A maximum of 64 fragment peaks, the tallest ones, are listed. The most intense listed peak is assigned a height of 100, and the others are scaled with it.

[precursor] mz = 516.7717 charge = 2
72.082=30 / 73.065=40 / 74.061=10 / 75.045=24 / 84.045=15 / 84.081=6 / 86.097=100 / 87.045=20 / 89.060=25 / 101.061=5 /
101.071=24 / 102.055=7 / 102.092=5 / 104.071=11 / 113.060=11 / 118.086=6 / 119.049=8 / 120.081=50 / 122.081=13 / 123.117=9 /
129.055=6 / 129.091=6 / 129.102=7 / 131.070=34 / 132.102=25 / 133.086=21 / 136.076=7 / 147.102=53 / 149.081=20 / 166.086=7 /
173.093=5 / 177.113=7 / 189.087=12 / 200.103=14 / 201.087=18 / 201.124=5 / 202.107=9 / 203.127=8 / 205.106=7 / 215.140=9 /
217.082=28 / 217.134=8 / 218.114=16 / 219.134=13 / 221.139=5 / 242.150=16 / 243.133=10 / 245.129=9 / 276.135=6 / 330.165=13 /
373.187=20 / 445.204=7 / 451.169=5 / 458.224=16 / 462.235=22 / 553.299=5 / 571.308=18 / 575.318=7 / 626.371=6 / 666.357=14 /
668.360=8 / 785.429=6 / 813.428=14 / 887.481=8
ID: SELQLPFQA [99%]
Modifications: none | Bonds covered: 6 of 8 | Protein match: Pre-mRNA-processing-splicing factor 8 (PRPF8, Q6P2Q9) | Organism: Homo sapiens | Measured neutral mass: 1031.529 Da | Order not fixed by the main ion series: S1-E2, Q8-A9
Explained peaks:
y2 +QA	218.114
y4 +PF	462.235
y5 +L	575.318
b2 +SE	217.082
b3 +L	330.165
b4 +Q	458.224
b5 +L	571.308
b6 +P	668.360
y2-H2O	200.103
y2-NH3	201.087
y4-NH3	445.204
b5-H2O	553.299
a2	189.087
internal PFQ	373.187
immonium E-H2O	84.045
immonium L/I	86.097
immonium Q	101.071
immonium E	102.055
immonium F	120.081

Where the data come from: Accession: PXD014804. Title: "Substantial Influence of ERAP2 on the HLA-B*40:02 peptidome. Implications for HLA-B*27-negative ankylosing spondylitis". The sample was taken from Homo sapiens. The study asks how the aminopeptidase ERAP2 shapes the peptide repertoire presented by HLA-B*40:02, an MHC class I allele linked to ankylosing spondylitis. HLA-B*40:02-bound peptides from wild-type and CRISPR ERAP2-knockout C1R-B*40:02 transfectant cells were compared by label-free quantitative LC-MS/MS, with three independent preparations per cell line. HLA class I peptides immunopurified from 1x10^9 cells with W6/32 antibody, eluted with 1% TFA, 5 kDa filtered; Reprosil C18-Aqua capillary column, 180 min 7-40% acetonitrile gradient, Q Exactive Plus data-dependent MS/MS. Conditions of this sample: strain: HMy2.C1R transfected with HLA-B*40:02; material: B lymphoblastoid cells; extract: HLA class I-bound peptides (W6/32 immunoaffinity, acid elution). Digestion protocol: none (no protease). The method of fragmentation was HCD.